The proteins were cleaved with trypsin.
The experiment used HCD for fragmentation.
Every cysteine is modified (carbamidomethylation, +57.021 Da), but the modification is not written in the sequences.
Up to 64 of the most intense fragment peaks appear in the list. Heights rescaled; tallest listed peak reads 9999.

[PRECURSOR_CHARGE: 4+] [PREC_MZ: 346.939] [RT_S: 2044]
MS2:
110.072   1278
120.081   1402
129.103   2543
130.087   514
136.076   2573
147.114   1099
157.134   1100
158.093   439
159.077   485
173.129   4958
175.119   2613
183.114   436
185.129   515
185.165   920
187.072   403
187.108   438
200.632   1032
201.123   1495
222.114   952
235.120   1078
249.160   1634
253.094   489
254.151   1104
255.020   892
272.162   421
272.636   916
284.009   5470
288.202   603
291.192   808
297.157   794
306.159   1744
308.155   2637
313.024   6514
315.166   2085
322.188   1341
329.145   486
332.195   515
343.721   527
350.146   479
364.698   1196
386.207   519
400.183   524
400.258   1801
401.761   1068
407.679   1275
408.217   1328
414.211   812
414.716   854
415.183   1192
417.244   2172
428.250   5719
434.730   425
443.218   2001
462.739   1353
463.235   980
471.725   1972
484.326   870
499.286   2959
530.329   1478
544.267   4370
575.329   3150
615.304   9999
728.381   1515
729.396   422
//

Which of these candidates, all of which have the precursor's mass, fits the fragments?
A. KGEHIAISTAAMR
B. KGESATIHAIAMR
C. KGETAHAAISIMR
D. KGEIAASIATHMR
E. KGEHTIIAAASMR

Which one? D, KGEIAASIATHMR. b and y ions matched: 3 for A, 3 for B, 3 for C, 14 for D and 3 for E.

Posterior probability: 99%
Peaks accounted for:
- 175.119: y1
- 306.159: y2
- 443.218: y3
- 222.114: y3^2+
- 544.267: y4
- 272.636: y4^2+
- 615.304: y5
- 308.155: y5^2+
- 728.381: y6
- 364.698: y6^2+
- 408.217: y7^2+
- 315.166: b3
- 428.250: b4
- 499.286: b5
- 158.093: y1-17
- 434.730: y8-18^2+
- 297.157: b3-18
- 400.258: a4
- 157.134: internal-IA-28
- 159.077: internal-AS
- 173.129: internal-SI-28
- 183.114: internal-SI-18
- 185.129: internal-IA
- 187.072: internal-GE
- 201.123: internal-SI
- 254.151: internal-ASI-18
- 272.162: internal-ASI
- 110.072: imm(H)